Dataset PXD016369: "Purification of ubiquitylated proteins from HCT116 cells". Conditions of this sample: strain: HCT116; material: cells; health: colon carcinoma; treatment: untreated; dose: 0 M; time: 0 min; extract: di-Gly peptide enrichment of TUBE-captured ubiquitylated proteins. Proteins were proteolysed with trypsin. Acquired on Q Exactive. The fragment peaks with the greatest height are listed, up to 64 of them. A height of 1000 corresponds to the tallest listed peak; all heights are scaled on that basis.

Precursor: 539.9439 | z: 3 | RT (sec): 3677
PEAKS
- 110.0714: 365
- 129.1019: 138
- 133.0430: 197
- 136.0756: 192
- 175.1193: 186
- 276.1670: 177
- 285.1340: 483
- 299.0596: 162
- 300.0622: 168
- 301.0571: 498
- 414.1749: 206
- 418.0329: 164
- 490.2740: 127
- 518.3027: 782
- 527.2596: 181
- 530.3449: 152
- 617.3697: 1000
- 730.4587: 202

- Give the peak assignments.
  y1 +R 175.1193 | y2 +T 276.1670 | y3 +K(gg) 518.3027 | y4 +V 617.3697 | y5 +L 730.4587 | b2 +FH 285.1340 | b3 +E 414.1749 | b4 +I 527.2596 | immonium H 110.0714 | immonium C(cam) 133.0430

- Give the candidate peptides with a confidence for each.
  FHEIC(cam)SNLVK(gg)TR
Est. probability: 0.99